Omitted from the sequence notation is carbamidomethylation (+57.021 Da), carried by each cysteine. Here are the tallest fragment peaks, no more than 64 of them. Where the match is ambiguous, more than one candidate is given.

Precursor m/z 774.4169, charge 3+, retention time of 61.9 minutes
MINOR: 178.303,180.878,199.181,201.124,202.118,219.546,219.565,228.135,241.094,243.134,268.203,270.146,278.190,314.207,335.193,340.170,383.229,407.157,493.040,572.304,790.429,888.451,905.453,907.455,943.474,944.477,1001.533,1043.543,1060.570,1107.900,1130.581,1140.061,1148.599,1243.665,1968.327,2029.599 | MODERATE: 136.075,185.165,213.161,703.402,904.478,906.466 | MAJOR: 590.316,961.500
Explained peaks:
mz,ion
335.193,y3 +TSK
590.316,y6 +PGT
703.402,y7 +L
790.429,y8 +S
904.478,y9 +N
961.500,y10 +G
1060.570,y11 +V
213.161,b2 +VL
314.207,b3 +T
906.466,b8
1148.599,b10 +LE
572.304,y6-H2O
944.477,y10-NH3
1043.543,y11-NH3
383.229,b4-H2O
888.451,b8-H2O
1001.533,b9-H2O
1130.581,b10-H2O
1243.665,b11-H2O
185.165,a2
201.124,internal SL
243.134,internal LE
407.157,internal DQY
136.075,immonium Y
Likeliest peptide: VLTSVDQYLELVGNSLPGTTSK
Probability correct: 0.99
Modifications: none | Molecular formula: C102H169N25O36 | Calculated mass: 2320.2162 Da | Species: Mus musculus | Stretches of unproven order: V1-L2, S4-Y8, L9-E10, P17-T19, T20-K22

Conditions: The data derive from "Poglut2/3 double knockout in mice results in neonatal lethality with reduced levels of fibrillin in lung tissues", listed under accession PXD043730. Organism: Mus musculus. Proteins were digested with trypsin. Spectra from Q Exactive, fragmentation method HCD.